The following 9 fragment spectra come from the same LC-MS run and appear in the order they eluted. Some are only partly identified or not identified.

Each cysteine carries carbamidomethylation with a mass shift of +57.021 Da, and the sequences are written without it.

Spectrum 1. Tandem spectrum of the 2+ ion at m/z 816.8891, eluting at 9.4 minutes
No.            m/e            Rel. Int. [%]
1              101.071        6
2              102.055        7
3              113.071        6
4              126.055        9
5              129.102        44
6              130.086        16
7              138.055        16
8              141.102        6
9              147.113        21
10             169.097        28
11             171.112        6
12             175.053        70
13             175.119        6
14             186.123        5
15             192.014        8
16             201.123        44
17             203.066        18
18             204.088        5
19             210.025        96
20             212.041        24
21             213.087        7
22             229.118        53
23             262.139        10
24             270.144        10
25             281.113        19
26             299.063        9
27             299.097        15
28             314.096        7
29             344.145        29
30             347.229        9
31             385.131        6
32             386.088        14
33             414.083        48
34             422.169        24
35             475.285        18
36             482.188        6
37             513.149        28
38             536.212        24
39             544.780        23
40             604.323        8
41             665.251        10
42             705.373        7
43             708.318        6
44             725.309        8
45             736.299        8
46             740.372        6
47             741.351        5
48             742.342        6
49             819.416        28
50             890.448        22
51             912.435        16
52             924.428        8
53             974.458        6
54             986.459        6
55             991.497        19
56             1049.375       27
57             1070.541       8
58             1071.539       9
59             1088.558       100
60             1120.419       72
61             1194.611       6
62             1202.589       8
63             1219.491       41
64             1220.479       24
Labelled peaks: 147.113: y1+ +K | 347.229: y3+ +TV | 475.285: y4+ +Q | 604.323: y5+ +E | 705.373: y6+ +T | 819.416: y7+ +N | 890.448: y8+ +A | 991.497: y9+ +T | 1088.558: y10+ +P | 544.780: y10++ | 1202.589: y11+ +N | 229.118: b2+ +VE | 344.145: b3+ +N(deam) | 129.102: y1-H2O+ | 130.086: y1-NH3+ | 974.458: y9-NH3+ | 1070.541: y10-H2O+ | 1071.539: y10-NH3+ | 725.309: b7-H2O+ | 201.123: a2+ | 270.144: PTA internal | 101.071: immonium Q | 102.055: immonium E
Ranking: {"VEN(deam)SNPTANTEQTVK": "high"}
Molecular formula: C66H109N19O29
Theoretical neutral mass: 1631.7639 Da
Observed mass: 1631.764 Da

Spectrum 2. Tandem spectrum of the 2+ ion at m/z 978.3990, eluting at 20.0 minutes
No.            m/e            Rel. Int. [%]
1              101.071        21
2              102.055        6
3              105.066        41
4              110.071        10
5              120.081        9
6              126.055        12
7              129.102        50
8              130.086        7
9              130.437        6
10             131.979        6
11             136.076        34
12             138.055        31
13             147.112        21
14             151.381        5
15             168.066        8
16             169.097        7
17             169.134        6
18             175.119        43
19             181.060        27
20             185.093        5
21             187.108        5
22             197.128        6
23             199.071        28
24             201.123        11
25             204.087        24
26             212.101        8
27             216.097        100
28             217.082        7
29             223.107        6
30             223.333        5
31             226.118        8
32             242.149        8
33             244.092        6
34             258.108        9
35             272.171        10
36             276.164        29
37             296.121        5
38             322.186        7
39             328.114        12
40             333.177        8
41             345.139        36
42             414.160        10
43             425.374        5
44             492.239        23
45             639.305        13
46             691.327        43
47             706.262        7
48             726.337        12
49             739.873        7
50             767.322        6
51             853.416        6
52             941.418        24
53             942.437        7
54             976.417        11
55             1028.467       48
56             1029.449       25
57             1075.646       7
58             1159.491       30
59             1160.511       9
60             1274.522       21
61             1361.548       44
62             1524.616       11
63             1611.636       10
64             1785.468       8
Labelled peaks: 175.119: y1+ +R | 276.164: y2+ +T | 492.239: y4+ +SE | 639.305: y5+ +F | 726.337: y6+ +S | 941.418: y8+ +SQ | 1028.467: y9+ +S | 1159.491: y10+ +M | 1274.522: y11+ +D | 1361.548: y12+ +S | 1524.616: y13+ +Y | 1611.636: y14+ +S | 216.097: b2+ +SQ | 345.139: b3+ +E | 199.071: b2-NH3+ | 328.114: b3-NH3+ | 414.160: b4-H2O+ | 217.082: ES internal | 258.108: QE internal | 101.071: immonium Q | 102.055: immonium E | 120.081: immonium F | 136.076: immonium Y
Ranking: {"SQESYSDMSSQSFSETR": "high"}
Molecular formula: C78H118N22O35S
Theoretical neutral mass: 1954.7851 Da
Observed mass: 1954.783 Da

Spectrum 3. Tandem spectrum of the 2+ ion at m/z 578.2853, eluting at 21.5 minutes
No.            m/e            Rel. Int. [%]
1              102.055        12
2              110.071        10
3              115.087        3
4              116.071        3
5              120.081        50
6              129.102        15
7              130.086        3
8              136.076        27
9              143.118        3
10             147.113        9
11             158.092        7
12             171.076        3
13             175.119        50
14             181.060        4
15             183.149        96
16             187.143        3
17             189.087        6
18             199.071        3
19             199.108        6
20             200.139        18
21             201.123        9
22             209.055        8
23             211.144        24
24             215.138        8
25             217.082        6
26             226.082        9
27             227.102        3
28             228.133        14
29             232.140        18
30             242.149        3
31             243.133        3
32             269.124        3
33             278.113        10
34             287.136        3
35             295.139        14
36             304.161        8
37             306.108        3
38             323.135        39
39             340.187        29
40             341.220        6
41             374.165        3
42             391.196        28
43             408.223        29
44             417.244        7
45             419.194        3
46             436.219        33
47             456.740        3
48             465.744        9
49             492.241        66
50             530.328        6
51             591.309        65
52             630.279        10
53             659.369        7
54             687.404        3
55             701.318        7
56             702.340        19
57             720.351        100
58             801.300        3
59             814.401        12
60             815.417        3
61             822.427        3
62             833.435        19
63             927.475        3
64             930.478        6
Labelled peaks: 175.119: y1+ +R | 304.161: y2+ +E | 391.196: y3+ +S | 492.241: y4+ +T | 591.309: y5+ +V | 720.351: y6+ +E | 833.435: y7+ +I | 465.744: y8++ +P | 226.082: b2+ +(pyro)-QN | 323.135: b3+ +P | 436.219: b4+ +I | 158.092: y1-NH3+ | 287.136: y2-NH3+ | 374.165: y3-NH3+ | 702.340: y6-H2O+ | 815.417: y7-H2O+ | 456.740: y8-H2O++ | 209.055: b2-NH3+ | 306.108: b3-NH3+ | 419.194: b4-NH3+ | 295.139: a3+ | 408.223: a4+ | 171.076: TS-H2O internal | 183.149: PI-CO internal | 189.087: TS internal | 199.071: SE-H2O internal | 201.123: VT internal | 211.144: PI internal | 215.138: IE-CO internal | 217.082: SE internal | 243.133: IE internal | 340.187: PIE internal | 102.055: immonium E
Ranking: {"(pyro)-QNPIEVTSER": "high"}
Molecular formula: C48H78N14O19
Theoretical neutral mass: 1154.5568 Da
Observed mass: 1154.556 Da

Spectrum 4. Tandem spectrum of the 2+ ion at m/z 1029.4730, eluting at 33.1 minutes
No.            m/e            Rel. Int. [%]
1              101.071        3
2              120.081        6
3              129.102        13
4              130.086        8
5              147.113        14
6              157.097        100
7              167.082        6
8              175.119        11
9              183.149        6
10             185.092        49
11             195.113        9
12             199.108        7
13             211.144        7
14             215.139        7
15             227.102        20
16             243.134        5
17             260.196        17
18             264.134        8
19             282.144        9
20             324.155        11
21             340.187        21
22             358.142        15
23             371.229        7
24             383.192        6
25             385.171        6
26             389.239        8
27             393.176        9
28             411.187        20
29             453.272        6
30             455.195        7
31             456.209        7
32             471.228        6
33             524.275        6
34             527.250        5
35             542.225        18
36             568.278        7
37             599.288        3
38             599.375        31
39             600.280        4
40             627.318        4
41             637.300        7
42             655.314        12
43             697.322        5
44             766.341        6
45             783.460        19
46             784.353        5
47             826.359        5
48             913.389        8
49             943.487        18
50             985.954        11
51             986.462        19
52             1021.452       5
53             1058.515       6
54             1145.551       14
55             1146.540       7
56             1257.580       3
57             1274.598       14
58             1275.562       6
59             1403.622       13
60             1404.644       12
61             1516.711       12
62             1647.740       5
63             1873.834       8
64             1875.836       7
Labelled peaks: 147.113: y1+ +K | 260.196: y2+ +L | 389.239: y3+ +E | 599.375: y5+ +PL | 783.460: y7+ +PS | 943.487: y8+ +C | 1058.515: y9+ +D | 1145.551: y10+ +S | 1274.598: y11+ +E | 1403.622: y12+ +E | 1516.711: y13+ +L | 1647.740: y14+ +M | 1873.834: y16+ +PE | 985.954: y17++ +P | 185.092: b2+ +SP | 282.144: b3+ +P | 411.187: b4+ +E | 542.225: b5+ +M | 655.314: b6+ +L | 784.353: b7+ +E | 913.389: b8+ +E | 129.102: y1-H2O+ | 130.086: y1-NH3+ | 371.229: y3-H2O+ | 1257.580: y11-NH3+ | 167.082: b2-H2O+ | 264.134: b3-H2O+ | 393.176: b4-H2O+ | 637.300: b6-H2O+ | 766.341: b7-H2O+ | 157.097: a2+ | 383.192: a4+ | 627.318: a6+ | 183.149: PL-CO internal | 195.113: PP internal | 199.108: PE-CO internal | 211.144: PL internal | 215.139: LE-CO internal | 227.102: PE internal | 243.134: LE internal | 324.155: PPE internal | 340.187: PLE internal | 358.142: PEM internal | 453.272: PLEL internal | 455.195: PPEM internal | 471.228: PEML internal | 568.278: PPEML internal | 697.322: PPEMLE internal | 986.462: y17++ iso1
Ranking: {"SPPEMLEESDCPSPLELK": "high"}
Molecular formula: C87H140N20O33S2
Theoretical neutral mass: 2056.9333 Da
Observed mass: 2056.931 Da

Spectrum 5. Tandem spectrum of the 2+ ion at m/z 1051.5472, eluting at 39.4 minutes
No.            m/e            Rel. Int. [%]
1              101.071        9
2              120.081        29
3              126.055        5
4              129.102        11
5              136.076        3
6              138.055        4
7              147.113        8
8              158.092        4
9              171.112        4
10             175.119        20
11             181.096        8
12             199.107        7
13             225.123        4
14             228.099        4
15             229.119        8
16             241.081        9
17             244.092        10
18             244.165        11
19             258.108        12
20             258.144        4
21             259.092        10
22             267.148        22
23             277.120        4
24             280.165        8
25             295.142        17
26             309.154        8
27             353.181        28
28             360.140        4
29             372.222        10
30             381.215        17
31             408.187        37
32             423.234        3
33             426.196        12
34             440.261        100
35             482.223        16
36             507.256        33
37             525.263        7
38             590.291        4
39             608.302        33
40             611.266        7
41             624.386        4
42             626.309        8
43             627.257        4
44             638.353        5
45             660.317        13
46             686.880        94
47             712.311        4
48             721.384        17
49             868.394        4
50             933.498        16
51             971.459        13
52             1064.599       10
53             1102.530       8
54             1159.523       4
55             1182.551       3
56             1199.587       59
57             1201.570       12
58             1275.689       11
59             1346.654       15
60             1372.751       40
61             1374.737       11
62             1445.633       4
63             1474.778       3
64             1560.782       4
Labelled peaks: 175.119: y1+ +R | 440.261: y4+ +PPA | 624.386: y6+ +AL | 1064.599: y10+ | 1275.689: y13+ +PGG | 638.353: y13++ | 1372.751: y14+ +P | 686.880: y14++ | 158.092: y1-NH3+ | 423.234: y4-NH3+ | 225.123: b2-NH3+ | 353.181: b3-NH3+ | 482.223: b4-NH3+ | 611.266: b5-NH3+ | 712.311: b6-NH3+ | 101.071: a1+ | 309.154: PPGG internal | 360.140: EET internal
Ranking: {"QLQEETPPGGPLTEALPPAR via the M+1 peak": "low", "Q(deam)LQEETPPGGPLTEALPPAR": "very low"}
Observed mass: 2101.080 Da (M+1 peak)

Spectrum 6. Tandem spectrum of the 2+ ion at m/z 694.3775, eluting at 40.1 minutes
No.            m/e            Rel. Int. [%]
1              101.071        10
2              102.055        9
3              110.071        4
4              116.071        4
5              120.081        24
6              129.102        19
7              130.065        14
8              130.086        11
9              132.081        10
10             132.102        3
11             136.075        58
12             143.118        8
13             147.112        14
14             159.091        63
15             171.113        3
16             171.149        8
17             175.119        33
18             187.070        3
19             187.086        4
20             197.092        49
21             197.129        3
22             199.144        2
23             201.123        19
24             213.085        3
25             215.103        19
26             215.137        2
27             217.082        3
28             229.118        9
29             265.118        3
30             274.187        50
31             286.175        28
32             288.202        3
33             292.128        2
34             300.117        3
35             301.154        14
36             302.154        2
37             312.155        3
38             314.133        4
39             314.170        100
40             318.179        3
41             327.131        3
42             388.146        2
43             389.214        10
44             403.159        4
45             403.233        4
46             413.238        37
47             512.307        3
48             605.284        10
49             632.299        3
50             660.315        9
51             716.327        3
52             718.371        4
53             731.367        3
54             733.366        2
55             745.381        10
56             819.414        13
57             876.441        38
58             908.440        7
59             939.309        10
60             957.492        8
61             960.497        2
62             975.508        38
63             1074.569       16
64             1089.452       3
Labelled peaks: 175.119: y1+ +R | 274.187: y2+ +V | 389.214: y3+ +D | 605.284: y5+ +TD | 718.371: y6+ +I | 819.414: y7+ +T | 876.441: y8+ +G | 975.508: y9+ +V | 1074.569: y10+ +V | 215.103: b2+ +(ac)-TA | 314.170: b3+ +V | 413.238: b4+ +V | 512.307: b5+ +V | 957.492: y9-H2O+ | 197.092: b2-H2O+ | 116.071: a1+ | 286.175: a3+ | 143.118: AV-CO internal | 171.113: AV internal | 171.149: VV-CO internal | 197.129: TI-H2O internal | 199.144: VV internal | 215.137: TI internal | 217.082: TD internal
Ranking: {"(ac)-TAVVVGTITDDVR": "high"}
Molecular formula: C59H102N16O22
Theoretical neutral mass: 1386.7355 Da
Observed mass: 1386.740 Da

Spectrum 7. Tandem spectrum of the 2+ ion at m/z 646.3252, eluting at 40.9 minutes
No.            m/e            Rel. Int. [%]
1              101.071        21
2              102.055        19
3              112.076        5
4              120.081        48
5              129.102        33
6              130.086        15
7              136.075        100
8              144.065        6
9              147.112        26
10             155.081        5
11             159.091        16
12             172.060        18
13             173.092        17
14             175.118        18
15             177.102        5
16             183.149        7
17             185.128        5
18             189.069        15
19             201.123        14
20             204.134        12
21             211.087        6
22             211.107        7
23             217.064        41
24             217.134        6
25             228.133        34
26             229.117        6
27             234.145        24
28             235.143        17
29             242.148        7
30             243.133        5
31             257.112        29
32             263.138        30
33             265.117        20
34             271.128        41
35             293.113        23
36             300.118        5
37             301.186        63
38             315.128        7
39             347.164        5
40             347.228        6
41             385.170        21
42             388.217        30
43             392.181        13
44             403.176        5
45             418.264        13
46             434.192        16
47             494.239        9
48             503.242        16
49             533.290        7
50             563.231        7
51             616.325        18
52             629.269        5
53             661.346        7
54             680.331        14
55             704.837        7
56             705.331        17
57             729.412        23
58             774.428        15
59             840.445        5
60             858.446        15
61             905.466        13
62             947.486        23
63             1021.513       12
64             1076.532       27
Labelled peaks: 147.112: y1+ +K | 204.134: y2+ +G | 301.186: y3+ +P | 388.217: y4+ +S | 503.242: y5+ +D | 616.325: y6+ +L | 729.412: y7+ +L | 858.446: y8+ +E | 1021.513: y9+ +Y | 172.060: b1+ +(ac)-E | 271.128: b2+ +V | 434.192: b3+ +Y | 563.231: b4+ +E | 129.102: y1-H2O+ | 130.086: y1-NH3+ | 840.445: y8-H2O+ | 144.065: a1+ | 243.133: a2+ | 300.118: DSP internal | 392.181: VYE internal | 102.055: immonium E | 136.075: immonium Y
Ranking: {"(ac)-EVYELLDSPGK": "high"}
Molecular formula: C58H90N12O21
Theoretical neutral mass: 1290.6343 Da
Observed mass: 1290.636 Da

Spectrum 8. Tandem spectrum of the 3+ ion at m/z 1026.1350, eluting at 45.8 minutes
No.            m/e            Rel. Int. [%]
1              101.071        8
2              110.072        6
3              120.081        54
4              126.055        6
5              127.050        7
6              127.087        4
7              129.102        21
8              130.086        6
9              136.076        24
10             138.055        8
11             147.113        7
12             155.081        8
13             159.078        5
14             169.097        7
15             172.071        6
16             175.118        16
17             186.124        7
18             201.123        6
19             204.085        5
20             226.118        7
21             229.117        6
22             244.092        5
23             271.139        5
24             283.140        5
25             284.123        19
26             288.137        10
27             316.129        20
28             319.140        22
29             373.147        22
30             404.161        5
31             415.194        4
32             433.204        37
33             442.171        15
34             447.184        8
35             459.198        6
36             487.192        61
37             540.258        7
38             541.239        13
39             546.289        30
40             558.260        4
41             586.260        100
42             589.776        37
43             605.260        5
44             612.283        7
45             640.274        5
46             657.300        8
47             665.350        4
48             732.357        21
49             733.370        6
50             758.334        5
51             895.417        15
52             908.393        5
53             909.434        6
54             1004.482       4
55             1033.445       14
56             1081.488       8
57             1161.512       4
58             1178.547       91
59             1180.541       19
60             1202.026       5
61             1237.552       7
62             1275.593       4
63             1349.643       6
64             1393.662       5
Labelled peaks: 147.113: y1+ +K | 433.204: y4+ +GND | 546.289: y5+ +L | 732.357: y6+ +W | 895.417: y7+ +Y | 1081.488: y9+ +GE | 1178.547: y10+ +P | 589.776: y10++ | 129.102: y1-H2O+ | 130.086: y1-NH3+ | 415.194: y4-H2O+ | 1161.512: y10-NH3+ | 316.129: b3-NH3+ | 373.147: b4-NH3+ | 487.192: b5-NH3+ | 586.260: b6-NH3+ | 657.300: b7-NH3+ | 758.334: b8-NH3+ | 101.071: a1+ | 127.087: PG-CO internal | 155.081: PG internal | 172.071: GN internal | 186.124: GK internal | 271.139: GNV internal | 284.123: PGE internal | 319.140: FGN internal | 447.184: PGEY internal | 120.081: immonium F | 136.076: immonium Y
Ranking: {"QGFGNVATNTDGKNYCGLPGEYWLGNDK via the M+1 peak": "low", "QGFGNVATNTDGKN(deam)YCGLPGEYWLGNDK": "very low", "QGFGNVATN(deam)TDGKNYCGLPGEYWLGNDK": "very low"}
Observed mass: 3075.383 Da (M+1 peak)

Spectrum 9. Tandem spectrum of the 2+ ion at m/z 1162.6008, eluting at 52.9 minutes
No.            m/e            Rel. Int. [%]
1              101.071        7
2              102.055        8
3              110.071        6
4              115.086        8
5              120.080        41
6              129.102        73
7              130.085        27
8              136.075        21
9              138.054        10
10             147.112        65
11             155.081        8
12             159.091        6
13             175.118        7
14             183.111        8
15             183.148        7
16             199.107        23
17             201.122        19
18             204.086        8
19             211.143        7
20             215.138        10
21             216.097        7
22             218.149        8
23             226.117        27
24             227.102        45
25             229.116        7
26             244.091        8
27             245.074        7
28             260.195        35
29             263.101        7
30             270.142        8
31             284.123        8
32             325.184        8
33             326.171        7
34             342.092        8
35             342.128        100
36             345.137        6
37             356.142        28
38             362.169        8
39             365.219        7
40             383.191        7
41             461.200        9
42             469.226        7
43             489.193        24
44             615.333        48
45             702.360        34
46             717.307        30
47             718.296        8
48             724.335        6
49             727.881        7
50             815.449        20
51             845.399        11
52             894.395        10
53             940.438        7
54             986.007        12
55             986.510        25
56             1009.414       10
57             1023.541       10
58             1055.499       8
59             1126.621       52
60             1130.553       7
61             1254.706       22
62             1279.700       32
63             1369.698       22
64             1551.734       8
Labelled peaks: 147.112: y1+ +K | 260.195: y2+ +L | 615.333: y5+ +PEE | 702.360: y6+ +S | 815.449: y7+ +L | 1126.621: y10+ +PTL | 1254.706: y11+ +K | 986.007: y17++ | 129.102: y1-H2O+ | 130.085: y1-NH3+ | 326.171: a3+ | 342.128: PED internal | 356.142: PEE internal | 469.226: EIPE internal | 489.193: PEDF internal | 717.307: PEDFLD internal | 101.071: immonium Q | 102.055: immonium E | 120.080: immonium F | 986.510: y17++ iso1
Ranking: {"(pyro)-QEIPEDFLDKPTLLSPEELK": "fairly high"}
Molecular formula: C106H166N22O36
Theoretical neutral mass: 2323.1835 Da
Observed mass: 2323.187 Da

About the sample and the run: Organism: Homo sapiens. Conditions of this sample: run type: fraction series; material: post-mortem brain tissue; clinical group: dementia; fraction: ERLIC fraction 12. The proteins had been digested by trypsin. Ions fragmented via HCD.